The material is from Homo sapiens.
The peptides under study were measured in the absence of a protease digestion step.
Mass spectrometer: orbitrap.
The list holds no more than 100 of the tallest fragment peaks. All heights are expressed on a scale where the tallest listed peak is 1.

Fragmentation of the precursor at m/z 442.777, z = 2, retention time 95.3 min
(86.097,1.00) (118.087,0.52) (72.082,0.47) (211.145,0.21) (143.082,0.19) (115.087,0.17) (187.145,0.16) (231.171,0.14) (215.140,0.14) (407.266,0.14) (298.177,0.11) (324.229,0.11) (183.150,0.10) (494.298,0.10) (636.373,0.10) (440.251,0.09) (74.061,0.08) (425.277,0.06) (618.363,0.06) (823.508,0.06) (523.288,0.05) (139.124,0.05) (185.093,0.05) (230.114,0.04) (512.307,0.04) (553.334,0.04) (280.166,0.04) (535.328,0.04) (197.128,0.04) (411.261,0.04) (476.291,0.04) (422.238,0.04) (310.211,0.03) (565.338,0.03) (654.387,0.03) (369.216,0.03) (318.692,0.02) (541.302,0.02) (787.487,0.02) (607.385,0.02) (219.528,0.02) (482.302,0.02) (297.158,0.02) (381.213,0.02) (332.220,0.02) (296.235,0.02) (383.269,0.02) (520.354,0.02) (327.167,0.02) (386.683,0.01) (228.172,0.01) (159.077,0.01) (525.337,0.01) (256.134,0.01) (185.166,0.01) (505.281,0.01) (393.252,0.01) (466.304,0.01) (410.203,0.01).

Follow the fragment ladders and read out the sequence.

Neutral precursor mass: 883.539 Da, from m/z 442.777 at charge 2+.

y ions, from the C-terminus, starting at water plus a proton (19.018):
y1 118.087: +99.069 = V
y2 231.171: +113.084 = L/I
y3 332.220: +101.049 = T
Final y -> MH+: 552.33 = residues not identified by this step

In the b series, reading runs from the N-terminus and begins at a proton (1.007):
b2 143.082: +142.075 = tentatively A + A
b3 230.114: +87.032 = S
b4 327.167: +97.053 = P
b5 440.251: +113.084 = L/I
b6 553.334: +113.083 = L/I
b7 654.387: +101.053 = T
Step from the last b ion to MH+ less water: 212.15 = a gap that could be L/I + V

Combined: [142.075]SPLLTLV. These steps give only the mass of each gap. I and L are not distinguished.

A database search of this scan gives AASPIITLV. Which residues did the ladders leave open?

The gap of 142.075 is AA, calculated 142.074.
Calculated mass 883.538 Da; observed 883.539 Da.

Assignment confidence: 98%
Peak annotations:
| m/z | ion |
|---|---|
| 72.082 | V immonium |
| 74.061 | T immonium |
| 86.097 | L/I immonium |
| 115.087 | a2 |
| 118.087 | y1 |
| 143.082 | b2 |
| 159.077 | int. AS |
| 183.150 | int. PI-CO |
| 185.093 | int. SP |
| 187.145 | int. IT-CO |
| 197.128 | int. IT-H2O |
| 211.145 | int. PI |
| 215.140 | int. IT |
| 230.114 | b3 |
| 231.171 | y2 |
| 280.166 | int. SPI-H2O |
| 298.177 | int. SPI |
| 324.229 | int. PII |
| 327.167 | b4 |
| 332.220 | y3 |
| 369.216 | int. ASPI |
| 411.261 | int. SPII |
| 422.238 | b5-H2O |
| 425.277 | int. PIIT |
| 440.251 | b5 |
| 535.328 | b6-H2O |
| 553.334 | b6 |
| 636.373 | b7-H2O |
| 654.387 | b7 |